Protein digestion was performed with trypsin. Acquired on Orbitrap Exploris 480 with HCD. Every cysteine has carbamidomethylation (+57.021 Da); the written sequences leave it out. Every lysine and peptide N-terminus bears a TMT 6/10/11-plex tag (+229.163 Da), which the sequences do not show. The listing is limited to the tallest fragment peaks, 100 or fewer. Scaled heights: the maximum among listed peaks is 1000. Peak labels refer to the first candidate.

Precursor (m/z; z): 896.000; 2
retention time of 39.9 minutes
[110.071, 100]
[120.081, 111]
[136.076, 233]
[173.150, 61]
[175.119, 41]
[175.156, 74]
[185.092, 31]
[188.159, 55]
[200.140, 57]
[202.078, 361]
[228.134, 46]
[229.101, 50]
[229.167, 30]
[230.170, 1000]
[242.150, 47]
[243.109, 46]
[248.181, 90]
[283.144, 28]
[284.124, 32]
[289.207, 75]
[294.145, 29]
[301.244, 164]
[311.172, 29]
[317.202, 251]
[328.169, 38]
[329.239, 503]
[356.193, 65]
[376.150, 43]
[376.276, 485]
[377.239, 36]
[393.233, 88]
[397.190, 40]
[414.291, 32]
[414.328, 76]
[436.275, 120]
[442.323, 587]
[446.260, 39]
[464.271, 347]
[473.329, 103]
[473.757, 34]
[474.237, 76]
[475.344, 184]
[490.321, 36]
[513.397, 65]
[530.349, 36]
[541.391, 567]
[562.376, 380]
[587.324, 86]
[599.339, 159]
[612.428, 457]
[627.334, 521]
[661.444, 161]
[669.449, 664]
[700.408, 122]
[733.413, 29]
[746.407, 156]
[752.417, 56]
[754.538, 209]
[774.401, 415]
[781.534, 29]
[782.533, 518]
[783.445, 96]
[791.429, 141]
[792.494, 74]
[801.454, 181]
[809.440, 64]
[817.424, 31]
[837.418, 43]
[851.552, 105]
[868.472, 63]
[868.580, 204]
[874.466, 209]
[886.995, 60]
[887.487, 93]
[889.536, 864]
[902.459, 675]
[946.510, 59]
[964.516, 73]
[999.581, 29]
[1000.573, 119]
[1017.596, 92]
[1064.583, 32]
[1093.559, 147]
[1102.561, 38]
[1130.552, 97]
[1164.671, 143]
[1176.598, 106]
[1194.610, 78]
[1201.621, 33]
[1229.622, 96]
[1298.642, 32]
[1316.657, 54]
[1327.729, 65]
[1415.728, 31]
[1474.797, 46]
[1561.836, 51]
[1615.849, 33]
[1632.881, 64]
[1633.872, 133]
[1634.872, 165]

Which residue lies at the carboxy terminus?
Lysine, K.

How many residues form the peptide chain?
Residue count: 11.

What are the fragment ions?
376.276 y1 +K | 475.344 y2 +V | 562.376 y3 +S | 661.444 y4 +V | 889.536 y6 +PM | 1017.596 y7 +Q | 1164.671 y8 +F | 1327.729 y9 +Y | 1474.797 y10 +F | 317.202 b1 +S | 464.271 b2 +F | 627.334 b3 +Y | 774.401 b4 +F | 902.459 b5 +Q | 1130.552 b7 +PM | 1229.622 b8 +V | 1316.657 b9 +S | 1415.728 b10 +V | 999.581 y7-H2O | 1000.573 y7-NH3 | 446.260 b2-H2O | 1298.642 b9-H2O | 289.207 a1 | 436.275 a2 | 599.339 a3 | 746.407 a4 | 874.466 a5 | 1102.561 a7 | 1201.621 a8 | 886.995 parent-H2O++ | 887.487 parent-NH3++ | 328.169 int PMV | 120.081 immonium F | 136.076 immonium Y | 230.170 cleaved tag

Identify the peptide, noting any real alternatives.
SFYFQPMVSVK
P(correct): 99%

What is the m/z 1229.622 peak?
m/z 1229.622 corresponds to b8, i.e. the first 8 residues (SFYFQPMV), charge 1+.